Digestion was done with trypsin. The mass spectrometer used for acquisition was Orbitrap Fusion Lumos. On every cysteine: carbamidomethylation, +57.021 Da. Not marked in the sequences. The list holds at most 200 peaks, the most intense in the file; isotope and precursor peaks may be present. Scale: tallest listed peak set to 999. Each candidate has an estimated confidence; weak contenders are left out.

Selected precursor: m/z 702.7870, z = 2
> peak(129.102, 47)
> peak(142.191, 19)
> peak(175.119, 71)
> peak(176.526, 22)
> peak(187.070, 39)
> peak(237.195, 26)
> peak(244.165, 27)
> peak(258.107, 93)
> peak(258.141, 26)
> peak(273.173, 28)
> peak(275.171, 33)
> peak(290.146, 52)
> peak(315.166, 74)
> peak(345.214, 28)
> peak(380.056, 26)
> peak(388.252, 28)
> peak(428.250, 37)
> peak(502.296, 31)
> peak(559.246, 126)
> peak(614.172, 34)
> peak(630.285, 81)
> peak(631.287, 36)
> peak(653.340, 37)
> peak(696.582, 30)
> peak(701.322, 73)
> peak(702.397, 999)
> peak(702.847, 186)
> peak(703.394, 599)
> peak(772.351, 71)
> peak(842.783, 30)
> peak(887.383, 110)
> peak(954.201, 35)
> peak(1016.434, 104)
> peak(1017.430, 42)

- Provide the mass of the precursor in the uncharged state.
  The m/z less the proton mass (1.00728), all multiplied by 2, is 1403.559 Da.

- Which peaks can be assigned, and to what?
  175.119,y1
290.146,y2
559.246,y5
630.285,y6
772.351,y8
887.383,y9
1016.434,y10
187.070,b2
258.107,b3
631.287,y6 isotope
1017.430,y10 isotope

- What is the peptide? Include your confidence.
  GEAMEDAAAPGDDR (0.99)

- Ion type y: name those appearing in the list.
  y1, y2, y5, y6, y8, y9 and y10.